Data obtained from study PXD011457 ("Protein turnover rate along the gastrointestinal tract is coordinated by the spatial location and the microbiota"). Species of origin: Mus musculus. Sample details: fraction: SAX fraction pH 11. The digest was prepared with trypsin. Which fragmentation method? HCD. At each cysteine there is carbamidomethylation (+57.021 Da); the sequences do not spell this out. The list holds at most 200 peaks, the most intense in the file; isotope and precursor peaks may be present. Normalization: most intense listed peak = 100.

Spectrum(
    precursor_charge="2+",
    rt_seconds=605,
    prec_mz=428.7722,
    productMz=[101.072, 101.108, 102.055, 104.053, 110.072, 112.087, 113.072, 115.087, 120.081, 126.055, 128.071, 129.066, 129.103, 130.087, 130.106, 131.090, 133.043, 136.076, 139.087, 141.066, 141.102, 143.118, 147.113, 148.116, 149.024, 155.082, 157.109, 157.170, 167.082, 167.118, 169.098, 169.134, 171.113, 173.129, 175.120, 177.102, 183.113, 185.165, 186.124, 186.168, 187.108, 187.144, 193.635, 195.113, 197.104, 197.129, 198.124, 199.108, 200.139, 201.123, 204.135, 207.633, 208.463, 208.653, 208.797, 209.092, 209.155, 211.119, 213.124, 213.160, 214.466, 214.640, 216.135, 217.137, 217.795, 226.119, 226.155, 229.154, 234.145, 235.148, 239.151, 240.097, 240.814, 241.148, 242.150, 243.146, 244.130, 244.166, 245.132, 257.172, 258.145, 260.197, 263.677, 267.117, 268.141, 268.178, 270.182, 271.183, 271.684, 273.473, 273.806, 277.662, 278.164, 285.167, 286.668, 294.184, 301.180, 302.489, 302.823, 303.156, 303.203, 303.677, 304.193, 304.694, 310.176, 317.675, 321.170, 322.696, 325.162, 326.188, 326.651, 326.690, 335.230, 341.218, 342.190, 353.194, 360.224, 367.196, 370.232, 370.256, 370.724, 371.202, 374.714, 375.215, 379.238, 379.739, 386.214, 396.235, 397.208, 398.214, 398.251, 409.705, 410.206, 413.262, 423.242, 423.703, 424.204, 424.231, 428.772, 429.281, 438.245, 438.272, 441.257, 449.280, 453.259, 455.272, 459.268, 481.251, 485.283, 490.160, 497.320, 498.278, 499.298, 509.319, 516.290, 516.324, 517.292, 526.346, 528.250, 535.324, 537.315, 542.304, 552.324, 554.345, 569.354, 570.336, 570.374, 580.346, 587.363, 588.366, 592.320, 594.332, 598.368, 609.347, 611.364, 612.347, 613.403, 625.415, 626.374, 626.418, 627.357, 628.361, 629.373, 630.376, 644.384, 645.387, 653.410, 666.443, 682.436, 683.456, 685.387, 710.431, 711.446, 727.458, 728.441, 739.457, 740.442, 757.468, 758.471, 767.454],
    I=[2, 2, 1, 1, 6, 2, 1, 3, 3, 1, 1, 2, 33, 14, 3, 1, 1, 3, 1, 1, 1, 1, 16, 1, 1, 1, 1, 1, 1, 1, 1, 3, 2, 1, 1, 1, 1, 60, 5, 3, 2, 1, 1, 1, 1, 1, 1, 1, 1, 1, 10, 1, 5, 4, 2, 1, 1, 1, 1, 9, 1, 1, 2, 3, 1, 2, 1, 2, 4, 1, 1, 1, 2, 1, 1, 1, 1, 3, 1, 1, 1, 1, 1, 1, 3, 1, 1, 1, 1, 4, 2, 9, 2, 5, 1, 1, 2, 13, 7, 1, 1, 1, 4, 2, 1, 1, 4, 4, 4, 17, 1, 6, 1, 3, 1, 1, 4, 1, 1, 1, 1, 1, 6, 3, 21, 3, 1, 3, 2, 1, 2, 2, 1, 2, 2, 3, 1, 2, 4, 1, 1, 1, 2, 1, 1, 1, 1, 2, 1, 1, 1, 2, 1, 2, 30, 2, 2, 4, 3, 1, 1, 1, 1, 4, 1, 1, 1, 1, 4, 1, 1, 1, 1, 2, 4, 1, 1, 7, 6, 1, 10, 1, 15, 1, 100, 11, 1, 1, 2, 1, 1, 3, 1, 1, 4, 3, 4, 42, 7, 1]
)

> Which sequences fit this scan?
VLGARGVGK [almost certain]

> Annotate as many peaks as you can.
644.384: y7 | 185.165: a2 | 757.468: y8 | 129.103: y1-H2O | 379.238: y8^2 | 147.113: y1 | 130.087: y1-NH3 | 645.387: y7 iso1 | 627.357: y7-NH3 | 204.135: y2 | 213.160: b2 | 625.415: a7 | 758.471: y8 iso1 | 186.124: y2-H2O | 285.167: GAR internal | 360.224: y4 | 526.346: a6 | 740.442: y8-NH3 | 322.696: y7^2 | 554.345: b6 | 428.772: p^2 | 587.363: y6 | 710.431: b8 | 341.218: b4 | 379.739: y8^2 iso1 | 186.168: a2 iso1 | 130.106: y1-H2O iso1 | 398.251: LGAR internal | 129.066: GA internal | 682.436: a8 | 101.072: GA-CO internal | 112.087: imm. R-NH3 | 516.324: y5 | 187.108: y2-NH3 | 171.113: LG internal | 101.108: imm. K | 342.190: GARG internal | 499.298: y5-NH3 | 497.320: b5 | 628.361: y7-NH3 iso1 | 270.182: b3 | 653.410: b7 | 143.118: LG-CO internal | 303.203: y3 | 242.150: LGA internal | 370.724: y8-NH3^2 | 588.366: y6 iso1 | 294.184: y6^2 | 148.116: y1 iso1 | 570.336: y6-NH3 | 131.090: y1-NH3 iso1 | 626.418: a7 iso1 | 537.315: b6-NH3

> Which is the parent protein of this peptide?
Ras-like protein family member 10B (Rasl10b, Q5SSG5), residues 9 to 17; number of other genes with the same peptide: 2.

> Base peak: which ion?
The signal at m/z 644.384 is annotated y7: the last 7 residues (GARGVGK), charge 1+.